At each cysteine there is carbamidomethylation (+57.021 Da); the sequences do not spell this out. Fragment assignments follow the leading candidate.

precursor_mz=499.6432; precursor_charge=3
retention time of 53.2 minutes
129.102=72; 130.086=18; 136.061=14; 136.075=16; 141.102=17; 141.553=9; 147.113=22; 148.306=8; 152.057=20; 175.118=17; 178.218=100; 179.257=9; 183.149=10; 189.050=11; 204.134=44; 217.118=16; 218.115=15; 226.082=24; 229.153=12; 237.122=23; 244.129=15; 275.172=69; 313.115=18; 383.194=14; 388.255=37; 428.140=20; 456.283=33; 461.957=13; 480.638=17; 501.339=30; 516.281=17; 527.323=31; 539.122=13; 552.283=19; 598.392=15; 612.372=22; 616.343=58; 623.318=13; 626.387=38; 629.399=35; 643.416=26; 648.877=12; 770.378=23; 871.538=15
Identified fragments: 147.113 (y1 +K), 204.134 (y2 +G), 275.172 (y3 +A), 388.255 (y4 +I), 501.339 (y5 +I), 629.399 (y6 +Q), 871.538 (y7 +K[GG]), 456.283 (b4), 527.323 (b5 +A), 626.387 (b6 +V), 129.102 (y1-H2O), 130.086 (y1-NH3), 612.372 (y6-NH3), 598.392 (a6)
Peptide: KVEVAVK[GG]QIIAGK
Est. probability: 99%
Mods: a diglycine remnant of ubiquitin on K7
Formula: C67H121N19O19
Theoretical neutral mass: 1495.9086 Da
Precursor mass error: -0.6 ppm
Protein match: Acetoacetyl-CoA synthetase (AACS, Q86V21)
Residues: 634-646
Taxon: Homo sapiens
Neutral mass: 1495.908 Da

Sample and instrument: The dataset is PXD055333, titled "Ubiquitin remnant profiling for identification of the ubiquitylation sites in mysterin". Derived from Homo sapiens. Sample details: strain: HEK293T; material: cells; genotype: mysterin wild type overexpression; extract: K-ε-GG ubiquitin remnant peptide enrichment. Proteolysis: trypsin. These are HCD spectra acquired on Orbitrap Fusion Lumos.